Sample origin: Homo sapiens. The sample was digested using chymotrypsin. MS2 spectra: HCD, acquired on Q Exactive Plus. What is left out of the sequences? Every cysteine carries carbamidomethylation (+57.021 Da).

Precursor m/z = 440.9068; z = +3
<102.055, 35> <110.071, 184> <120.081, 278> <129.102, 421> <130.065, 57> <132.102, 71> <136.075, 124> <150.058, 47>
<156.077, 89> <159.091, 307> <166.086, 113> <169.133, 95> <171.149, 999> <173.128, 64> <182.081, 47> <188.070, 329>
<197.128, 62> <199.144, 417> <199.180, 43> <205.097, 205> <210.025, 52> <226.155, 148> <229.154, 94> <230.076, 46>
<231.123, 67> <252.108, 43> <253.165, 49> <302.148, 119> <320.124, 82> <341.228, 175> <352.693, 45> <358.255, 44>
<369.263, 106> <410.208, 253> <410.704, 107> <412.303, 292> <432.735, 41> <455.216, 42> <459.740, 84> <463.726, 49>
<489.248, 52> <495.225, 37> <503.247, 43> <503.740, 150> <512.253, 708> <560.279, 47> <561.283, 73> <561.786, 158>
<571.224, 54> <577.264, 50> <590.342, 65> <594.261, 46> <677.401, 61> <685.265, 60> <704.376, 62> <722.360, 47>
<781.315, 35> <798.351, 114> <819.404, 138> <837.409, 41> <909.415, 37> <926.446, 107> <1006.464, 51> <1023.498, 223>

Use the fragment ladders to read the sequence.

A neutral mass of 1319.699 Da follows from the precursor at m/z 440.9068 with charge 3+.

y series read C-terminus first; origin at water plus a proton (19.018):
y1 205.097: +186.079 = W
y2 320.124: +115.027 = D
y4 571.224: +251.100 = possibly H + N (order not shown)
y5 685.265: +114.041 = N
y6 798.351: +113.086 = L/I
y7 926.446: +128.095 = K
y8 1023.498: +97.052 = P
What remains between the final y ion and the whole peptide (MH+)? 297.21 = residues not identified by this step

Partial sequence: <gap 297.21>PKLN<gap 251.100>DW. L is written for L/I.

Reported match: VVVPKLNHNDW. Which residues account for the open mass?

297.21 Da is VVV, whose residues add up to 297.205.
251.100 Da is HN, whose residues add up to 251.102.
Its calculated mass is 1319.699 Da, and the precursor gives 1319.699.

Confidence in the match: very strong, 99%
Peak identities: 110.071 imm(H), 159.091 imm(W), 169.133 internal VP-CO, 171.149 a2+, 197.128 internal VP, 199.144 b2+, 205.097 y1+, 226.155 internal PK, 230.076 internal ND, 252.108 internal NH, 320.124 y2+, 455.216 y7-NH3++, 463.726 y7++, 503.247 y8-H2O++, 503.740 y8-NH3++, 512.253 y8++, 561.786 y9++, 571.224 y4+, 590.342 internal PKLNH, 685.265 y5+, 798.351 y6+, 909.415 y7-NH3+, 926.446 y7+, 1006.464 y8-NH3+, 1023.498 y8+